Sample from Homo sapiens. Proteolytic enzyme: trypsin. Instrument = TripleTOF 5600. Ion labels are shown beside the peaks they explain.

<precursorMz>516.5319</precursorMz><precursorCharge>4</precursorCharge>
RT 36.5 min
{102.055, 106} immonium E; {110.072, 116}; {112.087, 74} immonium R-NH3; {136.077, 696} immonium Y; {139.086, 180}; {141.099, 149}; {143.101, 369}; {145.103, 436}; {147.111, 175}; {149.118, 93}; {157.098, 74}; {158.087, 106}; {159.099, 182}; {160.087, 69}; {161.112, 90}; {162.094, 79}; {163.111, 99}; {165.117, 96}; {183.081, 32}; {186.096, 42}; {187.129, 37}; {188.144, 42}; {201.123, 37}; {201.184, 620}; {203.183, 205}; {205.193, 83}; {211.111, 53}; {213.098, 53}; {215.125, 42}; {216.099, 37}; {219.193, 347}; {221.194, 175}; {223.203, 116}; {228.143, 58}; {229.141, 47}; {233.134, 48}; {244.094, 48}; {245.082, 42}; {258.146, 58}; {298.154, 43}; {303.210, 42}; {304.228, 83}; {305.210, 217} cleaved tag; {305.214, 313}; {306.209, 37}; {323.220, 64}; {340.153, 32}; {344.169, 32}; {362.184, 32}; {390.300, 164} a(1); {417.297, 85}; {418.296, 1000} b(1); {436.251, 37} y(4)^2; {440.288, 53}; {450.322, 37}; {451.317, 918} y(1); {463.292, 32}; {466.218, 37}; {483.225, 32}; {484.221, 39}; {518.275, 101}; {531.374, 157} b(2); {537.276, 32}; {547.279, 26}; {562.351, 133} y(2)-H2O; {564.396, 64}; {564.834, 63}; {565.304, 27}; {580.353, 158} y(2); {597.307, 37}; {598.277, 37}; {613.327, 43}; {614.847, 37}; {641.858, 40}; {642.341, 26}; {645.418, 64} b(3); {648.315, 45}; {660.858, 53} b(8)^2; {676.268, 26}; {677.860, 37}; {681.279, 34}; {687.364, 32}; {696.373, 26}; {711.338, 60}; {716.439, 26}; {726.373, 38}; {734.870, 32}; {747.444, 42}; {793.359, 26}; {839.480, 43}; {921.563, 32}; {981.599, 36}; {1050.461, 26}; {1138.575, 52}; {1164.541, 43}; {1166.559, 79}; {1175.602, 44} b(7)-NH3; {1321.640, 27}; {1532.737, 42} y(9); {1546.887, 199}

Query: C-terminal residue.
Lysine, i.e. K.

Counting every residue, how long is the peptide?
The peptide is 11 residues long.

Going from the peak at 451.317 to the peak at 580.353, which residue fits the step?
The step is 129.036; glutamate (E) has residue mass 129.043 and matches it.

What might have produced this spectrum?
(itraq8)-ILNEM(ox)RDQYEK(itraq8) (very strong)

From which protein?
Keratin, type I cytoskeletal 14 (KRT14, P02533), residues 283 to 293; number of other genes with the same peptide: 1.